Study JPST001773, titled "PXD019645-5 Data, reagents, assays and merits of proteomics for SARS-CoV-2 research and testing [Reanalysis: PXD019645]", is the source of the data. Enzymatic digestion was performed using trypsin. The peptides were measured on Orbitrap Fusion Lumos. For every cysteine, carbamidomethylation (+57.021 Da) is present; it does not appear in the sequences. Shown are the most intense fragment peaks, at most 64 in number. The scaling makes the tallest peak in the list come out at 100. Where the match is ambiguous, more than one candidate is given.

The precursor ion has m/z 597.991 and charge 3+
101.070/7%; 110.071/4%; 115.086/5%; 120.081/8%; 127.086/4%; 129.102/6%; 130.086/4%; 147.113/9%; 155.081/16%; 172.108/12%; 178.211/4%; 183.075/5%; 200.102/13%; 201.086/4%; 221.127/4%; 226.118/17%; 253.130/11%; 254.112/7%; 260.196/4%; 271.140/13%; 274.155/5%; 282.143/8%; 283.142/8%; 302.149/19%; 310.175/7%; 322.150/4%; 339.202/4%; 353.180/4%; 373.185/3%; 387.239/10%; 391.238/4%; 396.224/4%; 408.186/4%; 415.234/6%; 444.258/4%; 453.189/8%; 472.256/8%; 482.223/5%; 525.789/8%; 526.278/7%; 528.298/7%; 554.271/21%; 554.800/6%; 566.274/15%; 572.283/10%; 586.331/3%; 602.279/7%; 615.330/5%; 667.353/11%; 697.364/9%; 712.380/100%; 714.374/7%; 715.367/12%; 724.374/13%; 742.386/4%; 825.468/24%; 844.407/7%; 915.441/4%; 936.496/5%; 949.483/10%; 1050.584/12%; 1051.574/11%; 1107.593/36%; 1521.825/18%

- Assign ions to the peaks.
  101.07 (a(1)) | 110.07 (Imm-H) | 120.08 (Imm-F) | 127.09 (int PG-CO) | 129.10 (y(1)-H2O) | 130.09 (y(1)-NH3) | 147.11 (y(1)) | 155.08 (int PG) | 172.11 (a(2)) | 183.08 (b(2)-NH3) | 200.10 (b(2)) | 226.12 (int PQ) | 253.13 (b(3)-H2O) | 254.11 (b(3)-NH3) | 260.20 (y(2)) | 271.14 (b(3)) | 283.14 (int GPQ) | 302.15 (int PGF) | 322.15 (int PSH) | 339.20 (int PQL) | 373.19 (int APGF) | 391.24 (y(3)) | 396.22 (int IGPQ) | 408.19 (b(5)-NH3) | 415.23 (int PGFI) | 453.19 (int PSHM) | 472.26 (int PGFIG) | 525.79 (y(9)++) | 528.30 (y(4)) | 554.27 (b(6)-H2O) | 566.27 (int PSHMI) | 572.28 (b(6)) | 615.33 (y(5)) | 667.35 (b(7)-H2O) | 712.38 (y(6)) | 724.37 (b(8)-H2O) | 742.39 (b(8)) | 825.47 (y(7)) | 936.50 (y(8)-NH3) | 949.48 (b(10)-H2O) | 1050.58 (y(9)) | 1107.59 (y(10)) | 1521.83 (y(14))

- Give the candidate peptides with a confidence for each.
  QAAPGFIGPQLPSHMIK (99%)

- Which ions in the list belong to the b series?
  b2, b3, b6 and b8.

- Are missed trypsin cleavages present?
  The peptide contains none.

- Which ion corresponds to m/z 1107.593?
  The signal at m/z 1107.593 is annotated y(10): the last 10 residues (GPQLPSHMIK), charge 1+.